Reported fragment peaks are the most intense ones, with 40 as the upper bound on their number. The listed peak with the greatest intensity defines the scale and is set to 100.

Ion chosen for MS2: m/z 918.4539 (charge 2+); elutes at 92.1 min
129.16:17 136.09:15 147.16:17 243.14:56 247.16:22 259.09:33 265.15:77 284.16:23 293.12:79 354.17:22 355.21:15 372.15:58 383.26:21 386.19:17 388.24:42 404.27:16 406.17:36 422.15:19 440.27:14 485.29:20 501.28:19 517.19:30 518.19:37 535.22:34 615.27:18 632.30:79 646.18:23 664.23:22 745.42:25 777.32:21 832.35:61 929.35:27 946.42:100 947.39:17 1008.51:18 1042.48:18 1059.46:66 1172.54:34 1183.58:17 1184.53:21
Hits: {"EYLEELLNSINNQEK": "99%"}
Mods: none
Molecular formula: C79H126N20O30
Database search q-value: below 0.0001
Residues the ladder does not order: E1-Y2, Q13-E14
Peak annotations:
- 129.16: y1-H2O
- 136.09: Y immonium
- 147.16: y1
- 259.09: y2-NH3
- 265.15: a2
- 293.12: b2
- 386.19: y3-H2O
- 388.24: b3-H2O
- 404.27: y3
- 406.17: b3
- 501.28: y4-NH3
- 517.19: b4-H2O
- 518.19: y4
- 535.22: b4
- 615.27: y5-NH3
- 632.30: y5
- 646.18: b5-H2O
- 664.23: b5
- 745.42: y6
- 777.32: b6
- 832.35: y7
- 929.35: y8-NH3
- 946.42: y8
- 947.39: y8 isotope
- 1042.48: y9-NH3
- 1059.46: y9
- 1172.54: y10

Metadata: The sample was obtained from Salmonella phage SPN3US. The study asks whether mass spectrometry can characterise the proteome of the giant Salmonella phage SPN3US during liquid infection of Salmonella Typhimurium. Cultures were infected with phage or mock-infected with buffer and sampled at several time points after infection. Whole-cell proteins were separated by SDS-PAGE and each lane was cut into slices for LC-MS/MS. Experimental condition: material: cells; medium: M9CA medium with glucose. Protease for the digest: trypsin. Instrument: Orbitrap Fusion Lumos. The fragment scans are low resolution (about ±0.5 m/z).